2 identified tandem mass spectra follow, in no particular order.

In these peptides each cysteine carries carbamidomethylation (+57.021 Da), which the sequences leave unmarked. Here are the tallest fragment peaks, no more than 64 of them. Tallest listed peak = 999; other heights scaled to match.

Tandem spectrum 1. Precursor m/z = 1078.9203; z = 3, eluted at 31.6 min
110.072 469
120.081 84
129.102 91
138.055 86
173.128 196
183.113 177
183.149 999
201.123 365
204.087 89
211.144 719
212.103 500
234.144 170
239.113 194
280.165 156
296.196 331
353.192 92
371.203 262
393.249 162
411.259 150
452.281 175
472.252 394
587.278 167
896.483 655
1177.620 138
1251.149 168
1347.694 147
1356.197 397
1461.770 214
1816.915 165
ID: ISLPLPNFSSLNLRETNLESLPLVDTHSK
Confidence: fairly confident
Also possible: n/a
Mass error: +2.9 ppm
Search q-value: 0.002
Fragment assignments:
183.149: internal LP-CO
211.144: internal LP
896.483: y8
212.103: internal PN
110.072: H immonium
1356.197: y24 2+
472.252: y4
201.123: b2
296.196: b3-H2O
371.203: y3
173.128: a2
239.113: internal TH
183.113: b2-H2O
234.144: y2
587.278: y5
393.249: b4-H2O
411.259: b4
1347.694: y24-NH3 2+
353.192: y3-H2O
129.102: y1-H2O
120.081: F immonium

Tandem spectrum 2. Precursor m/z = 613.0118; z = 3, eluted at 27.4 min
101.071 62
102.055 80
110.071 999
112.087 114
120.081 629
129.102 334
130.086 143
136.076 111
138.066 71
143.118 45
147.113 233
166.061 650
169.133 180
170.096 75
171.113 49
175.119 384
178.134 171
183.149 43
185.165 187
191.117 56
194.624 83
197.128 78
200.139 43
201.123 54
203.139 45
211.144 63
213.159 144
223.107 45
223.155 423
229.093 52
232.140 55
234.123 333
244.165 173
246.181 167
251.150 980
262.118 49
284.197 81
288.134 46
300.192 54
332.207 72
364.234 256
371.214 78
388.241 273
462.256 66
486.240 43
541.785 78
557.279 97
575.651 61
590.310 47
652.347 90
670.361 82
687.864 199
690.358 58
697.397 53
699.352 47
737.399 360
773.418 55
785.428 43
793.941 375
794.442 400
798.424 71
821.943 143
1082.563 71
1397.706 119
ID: IHLVAFNNLQLADGRR
Confidence: fairly confident
Also possible: n/a
Mass error: +0.9 ppm
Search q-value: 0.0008
Source protein: Thrombospondin-4 (THBS4, F7E0P3)
Position in protein: 109-124
Fragment assignments:
110.071: H immonium
251.150: b2
120.081: F immonium
223.155: a2
794.442: y14 2+ isotope
175.119: y1
793.941: y14 2+
737.399: y13 2+
234.123: internal FN-CO
388.241: y3
364.234: b3
687.864: y12 2+
185.165: internal LV-CO
213.159: internal LV
112.087: R-NH3 immonium
557.279: y5-NH3
652.347: y11 2+
194.624: y3 2+
670.361: y6-NH3
284.197: internal LVA
371.214: y3-NH3
798.424: y7-NH3
101.071: Q immonium
229.093: internal NN
262.118: internal FN
171.113: internal VA
143.118: internal VA-CO
785.428: y14-NH3 2+
486.240: y4-NH3

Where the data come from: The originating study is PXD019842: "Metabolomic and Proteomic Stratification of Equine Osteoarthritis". The sample originates from Equus caballus. The sample: material: synovial fluid; extract: ProteoMiner depleted. Digestion of the proteins employed trypsin. Instrument used: Q Exactive.